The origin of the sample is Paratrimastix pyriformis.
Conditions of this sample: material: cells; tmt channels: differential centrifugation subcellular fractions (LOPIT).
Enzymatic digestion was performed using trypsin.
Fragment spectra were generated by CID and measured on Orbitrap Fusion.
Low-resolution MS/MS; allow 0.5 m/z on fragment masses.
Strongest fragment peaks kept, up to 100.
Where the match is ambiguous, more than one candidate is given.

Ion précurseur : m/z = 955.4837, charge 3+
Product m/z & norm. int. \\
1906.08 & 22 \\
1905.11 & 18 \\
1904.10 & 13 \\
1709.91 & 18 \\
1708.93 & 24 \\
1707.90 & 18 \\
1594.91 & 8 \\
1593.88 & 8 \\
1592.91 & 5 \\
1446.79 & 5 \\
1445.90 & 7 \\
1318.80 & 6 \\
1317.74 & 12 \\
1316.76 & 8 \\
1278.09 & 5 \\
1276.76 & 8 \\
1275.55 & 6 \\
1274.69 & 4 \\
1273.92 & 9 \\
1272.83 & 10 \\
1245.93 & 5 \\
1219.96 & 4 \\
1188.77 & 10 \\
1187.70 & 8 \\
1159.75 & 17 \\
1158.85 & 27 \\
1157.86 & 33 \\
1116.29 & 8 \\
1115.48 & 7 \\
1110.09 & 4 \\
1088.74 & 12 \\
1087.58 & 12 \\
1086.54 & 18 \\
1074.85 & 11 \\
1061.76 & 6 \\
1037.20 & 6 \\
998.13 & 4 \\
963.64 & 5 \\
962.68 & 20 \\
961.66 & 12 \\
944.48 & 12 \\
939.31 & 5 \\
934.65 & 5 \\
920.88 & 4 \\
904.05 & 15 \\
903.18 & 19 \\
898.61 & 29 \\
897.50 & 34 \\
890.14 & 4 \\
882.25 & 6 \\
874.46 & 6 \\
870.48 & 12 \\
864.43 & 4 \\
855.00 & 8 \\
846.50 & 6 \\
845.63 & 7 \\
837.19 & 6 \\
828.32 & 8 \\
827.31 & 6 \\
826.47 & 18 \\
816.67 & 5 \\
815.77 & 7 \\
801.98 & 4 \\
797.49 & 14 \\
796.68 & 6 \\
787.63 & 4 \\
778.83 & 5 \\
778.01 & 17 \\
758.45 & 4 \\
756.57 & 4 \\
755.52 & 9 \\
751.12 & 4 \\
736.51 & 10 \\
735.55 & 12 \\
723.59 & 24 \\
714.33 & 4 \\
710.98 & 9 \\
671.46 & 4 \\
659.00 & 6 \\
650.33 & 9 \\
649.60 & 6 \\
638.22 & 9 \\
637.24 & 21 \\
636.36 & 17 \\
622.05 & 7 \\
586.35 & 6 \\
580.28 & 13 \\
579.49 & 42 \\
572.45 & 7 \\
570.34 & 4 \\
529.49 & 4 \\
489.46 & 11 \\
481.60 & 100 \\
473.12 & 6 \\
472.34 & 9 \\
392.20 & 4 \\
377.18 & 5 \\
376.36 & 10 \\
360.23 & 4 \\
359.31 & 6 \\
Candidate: [TMT6plex]-ELGPEAMETEEFDPVPEVM[Oxidation]IK[TMT6plex] (prob. 99%)
Elemental formula: C121[13C]8H204N24[15N]2O42S2
Theoretical neutral mass: 2863.4277 Da
Intensity explained: 48%
Bond coverage: 17 of 20
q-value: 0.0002
Source protein: Cell division control protein 48 E (PAPYR_6990, A0ABQ8UE22)
Location: 778-798
Measured neutral mass: 2863.429 Da
What each peak is:
m/z 481.60: y6^2
m/z 579.49: y8^2
m/z 1157.86: y8
m/z 1158.85: y8+i
m/z 723.59: b11^2
m/z 637.24: y9^2
m/z 903.18: b14^2
m/z 1086.54: b8
m/z 826.47: b6
m/z 1707.90: b13
m/z 1905.11: b15+i
m/z 636.36: y3
m/z 1904.10: b15
m/z 961.66: y6
m/z 1087.58: b8+i
m/z 735.55: y4
m/z 489.46: y2
m/z 376.36: y1
m/z 1272.83: y9
m/z 755.52: b5
m/z 1273.92: y9+i
m/z 472.34: b2
m/z 1316.76: b10
m/z 1187.70: b9
m/z 845.63: b13-H2O^2
m/z 1445.90: b11
m/z 659.00: b10^2
m/z 827.31: b6+i
m/z 1592.91: b12
m/z 1446.79: b11+i
m/z 890.14: y13^2
m/z 529.49: b3
m/z 756.57: b5+i
m/z 864.43: y5